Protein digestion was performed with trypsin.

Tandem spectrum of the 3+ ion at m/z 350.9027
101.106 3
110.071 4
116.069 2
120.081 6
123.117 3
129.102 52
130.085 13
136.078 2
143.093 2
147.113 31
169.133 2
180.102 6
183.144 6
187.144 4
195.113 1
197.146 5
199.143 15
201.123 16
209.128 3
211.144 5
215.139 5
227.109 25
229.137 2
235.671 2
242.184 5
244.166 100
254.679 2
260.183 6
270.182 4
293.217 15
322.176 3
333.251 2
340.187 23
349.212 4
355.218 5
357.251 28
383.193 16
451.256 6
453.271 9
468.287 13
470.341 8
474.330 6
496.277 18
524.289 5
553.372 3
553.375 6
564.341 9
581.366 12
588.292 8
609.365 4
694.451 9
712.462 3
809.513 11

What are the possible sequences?
LKPELILPK (prob. 0.99)

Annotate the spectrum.
- 244.166: y2
- 129.102: y1-H2O
- 147.113: y1
- 357.251: y3
- 340.187: int. PEL
- 130.085: y1-NH3
- 468.287: b4
- 581.366: b5
- 809.513: y7
- 564.341: b5-NH3
- 453.271: int. PELI
- 694.451: b6
- 451.256: b4-NH3
- 242.184: b2
- 211.144: int. LP
- 101.106: Imm-K
- 322.176: int. PEL-H2O
- 553.372: a5
- 712.462: y6
- 235.671: y4²⁺

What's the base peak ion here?
At m/z 244.166 the ion is y2, which denotes the last 2 residues (PK), charge 1+.

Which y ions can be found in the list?
y1, y2, y3, y4, y6 and y7.